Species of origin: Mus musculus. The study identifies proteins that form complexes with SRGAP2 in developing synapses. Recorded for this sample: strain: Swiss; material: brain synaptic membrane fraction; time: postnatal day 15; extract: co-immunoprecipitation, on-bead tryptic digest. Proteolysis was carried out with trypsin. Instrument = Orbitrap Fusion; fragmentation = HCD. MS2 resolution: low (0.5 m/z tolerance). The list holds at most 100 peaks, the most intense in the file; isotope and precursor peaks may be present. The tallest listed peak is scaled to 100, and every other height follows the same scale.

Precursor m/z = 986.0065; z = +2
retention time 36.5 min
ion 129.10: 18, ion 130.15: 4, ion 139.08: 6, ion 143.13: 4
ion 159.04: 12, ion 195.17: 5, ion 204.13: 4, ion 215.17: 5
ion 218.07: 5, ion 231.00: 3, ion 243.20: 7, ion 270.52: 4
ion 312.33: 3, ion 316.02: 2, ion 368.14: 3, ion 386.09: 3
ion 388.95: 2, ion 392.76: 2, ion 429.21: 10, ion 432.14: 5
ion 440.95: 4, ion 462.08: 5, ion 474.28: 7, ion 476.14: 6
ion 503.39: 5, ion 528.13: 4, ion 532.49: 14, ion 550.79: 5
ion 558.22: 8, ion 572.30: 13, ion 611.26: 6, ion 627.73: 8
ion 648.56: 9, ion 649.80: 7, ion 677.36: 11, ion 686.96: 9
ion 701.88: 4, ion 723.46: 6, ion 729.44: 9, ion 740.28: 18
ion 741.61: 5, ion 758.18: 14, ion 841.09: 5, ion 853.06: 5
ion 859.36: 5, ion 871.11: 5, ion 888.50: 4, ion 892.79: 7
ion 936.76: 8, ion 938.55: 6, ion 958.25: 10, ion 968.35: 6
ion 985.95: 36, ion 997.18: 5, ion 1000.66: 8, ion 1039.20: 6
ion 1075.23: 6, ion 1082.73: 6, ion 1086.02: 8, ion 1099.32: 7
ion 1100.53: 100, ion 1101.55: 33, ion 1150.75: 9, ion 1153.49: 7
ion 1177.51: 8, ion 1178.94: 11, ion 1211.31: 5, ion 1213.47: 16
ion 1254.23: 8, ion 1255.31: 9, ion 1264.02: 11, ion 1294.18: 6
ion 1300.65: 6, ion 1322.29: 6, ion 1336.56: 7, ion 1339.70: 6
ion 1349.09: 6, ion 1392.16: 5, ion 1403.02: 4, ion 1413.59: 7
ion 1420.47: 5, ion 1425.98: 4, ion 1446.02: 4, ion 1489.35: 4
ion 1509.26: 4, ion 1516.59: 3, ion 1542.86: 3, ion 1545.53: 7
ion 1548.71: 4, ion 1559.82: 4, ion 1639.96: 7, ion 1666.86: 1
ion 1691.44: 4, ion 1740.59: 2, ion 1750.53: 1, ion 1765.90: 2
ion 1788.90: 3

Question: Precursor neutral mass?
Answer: M = (m/z − 1.00728) × 2 = 1969.998 Da.

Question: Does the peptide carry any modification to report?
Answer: The answer is no.

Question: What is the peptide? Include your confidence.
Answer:
- SVELEEALPPTSADGTARK: very high

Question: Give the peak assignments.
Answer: y1-H2O at 129.10, a2 at 159.04, b3 at 316.02, b4 at 429.21, y5 at 532.49, y11^2 at 550.79, b5 at 558.22, b7-H2O at 740.28, b7 at 758.18, y9-H2O at 888.50, b9 at 968.35, y11 at 1100.53, y11 13C at 1101.55, y12 at 1213.47, y14 at 1413.59, y15 at 1542.86

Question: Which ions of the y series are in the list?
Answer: y5, y11, y12, y14 and y15.

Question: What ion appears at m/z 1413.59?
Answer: The ion y14 gives the peak at m/z 1413.59; it corresponds to the last 14 residues (EALPPTSADGTARK), charge 1+.